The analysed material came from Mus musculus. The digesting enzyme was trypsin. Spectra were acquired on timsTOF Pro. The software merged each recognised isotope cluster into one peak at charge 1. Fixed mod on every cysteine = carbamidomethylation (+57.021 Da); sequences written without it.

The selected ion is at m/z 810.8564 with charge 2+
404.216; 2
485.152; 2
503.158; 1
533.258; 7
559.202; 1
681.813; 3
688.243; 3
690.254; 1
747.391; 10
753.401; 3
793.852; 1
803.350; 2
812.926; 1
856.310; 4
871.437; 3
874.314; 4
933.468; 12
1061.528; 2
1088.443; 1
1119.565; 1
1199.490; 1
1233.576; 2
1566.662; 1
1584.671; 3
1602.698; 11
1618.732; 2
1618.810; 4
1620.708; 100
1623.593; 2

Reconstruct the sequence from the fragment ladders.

Converting the precursor at m/z 810.8564 (2+) to neutral mass gives 1619.698 Da.

y series (read from the C-terminus; start 19.018, water plus a proton):
y? 404.216: +385.198 = unidentified residues
y? 533.258: +129.042 = E
y? 747.391: +214.133 = a gap that may be L/I + T (this step gives no order)
y? 933.468: +186.077 = W
y? 1061.528: +128.060 = Q
y? 1233.576: +172.048 = a gap that may be D + G (this step gives no order)
Mass difference, last y ion to MH+: 387.13 = unidentified residues

b series | from N-terminus | start H+ (1.007):
b? 503.158: +502.151 = unidentified residues
b? 688.243: +185.085 = a gap that may be A + N, or G + Q (this step gives no order)
b? 874.314: +186.071 = W

Given the precursor mass, the b ion at 503.158 and the y ion at 1233.576 break bonds that are 115.02 apart: D
Given the precursor mass, the b ion at 503.158 and the y ion at 1061.528 break bonds that are 57.03 apart: G

Partial sequence: <387.13>DGQW<214.133>E<385.198>.

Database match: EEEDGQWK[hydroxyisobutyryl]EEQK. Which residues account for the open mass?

387.13 = EEE (calculated 387.128)
214.133 = K[hydroxyisobutyryl] (calculated 214.132)
385.198 = EQK (calculated 385.196)
Its calculated mass is 1619.695 Da, and the precursor gives 1619.698.

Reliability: strong, 90%
Fragment matches: y3 = 404.216; b4-H2O = 485.152; b4 = 503.158; y4 = 533.258; y10++ = 681.813; b6 = 688.243; y5 = 747.391; b7-H2O = 856.310; b7 = 874.314; y6 = 933.468; y7 = 1061.528; b9-H2O = 1199.490; y9 = 1233.576; precursor = 1620.708